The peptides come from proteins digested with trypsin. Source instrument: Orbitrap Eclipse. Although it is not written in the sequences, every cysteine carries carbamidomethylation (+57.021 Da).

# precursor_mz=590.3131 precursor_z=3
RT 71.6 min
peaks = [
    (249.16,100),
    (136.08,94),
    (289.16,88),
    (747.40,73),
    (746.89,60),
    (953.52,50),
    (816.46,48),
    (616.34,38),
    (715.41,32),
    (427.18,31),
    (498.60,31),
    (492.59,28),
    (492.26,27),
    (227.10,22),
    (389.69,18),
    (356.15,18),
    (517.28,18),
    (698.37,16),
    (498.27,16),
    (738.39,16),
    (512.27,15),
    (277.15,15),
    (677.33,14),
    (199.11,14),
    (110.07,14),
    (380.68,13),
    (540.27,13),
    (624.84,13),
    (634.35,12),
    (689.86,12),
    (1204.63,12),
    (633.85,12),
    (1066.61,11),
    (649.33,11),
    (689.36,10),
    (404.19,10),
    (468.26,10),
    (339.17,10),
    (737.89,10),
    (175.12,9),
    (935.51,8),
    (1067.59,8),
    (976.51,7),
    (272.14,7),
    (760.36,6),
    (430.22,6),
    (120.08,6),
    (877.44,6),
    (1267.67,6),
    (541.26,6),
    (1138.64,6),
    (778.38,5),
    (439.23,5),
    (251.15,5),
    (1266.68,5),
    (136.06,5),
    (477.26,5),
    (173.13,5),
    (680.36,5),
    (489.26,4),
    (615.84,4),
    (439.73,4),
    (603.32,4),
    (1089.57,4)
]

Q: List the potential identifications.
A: YLPEEALHTVVIDNR
Conf.: 99%

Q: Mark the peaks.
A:
110.07  imm H
136.08  imm Y
175.12  y1
199.11  internal PE-CO
227.10  internal PE
249.16  a2
251.15  internal LH
272.14  y2-NH3
277.15  b2
289.16  y2
356.15  internal PEE
404.19  y3
427.18  internal PEEA
468.26  y8-H2O++
477.26  y8++
498.27  y13+++
517.28  y4
540.27  internal PEEAL
616.34  y5
624.84  y11-H2O++
633.85  y11++
634.35  y11++ 13C
677.33  internal PEEALH
689.36  y12-H2O++
689.86  y12-NH3++
698.37  y12++
715.41  y6
737.89  y13-H2O++
738.39  y13-NH3++
746.89  y13++
747.40  y13++ 13C
816.46  y7
935.51  y8-H2O
953.52  y8
1066.61  y9
1266.68  y11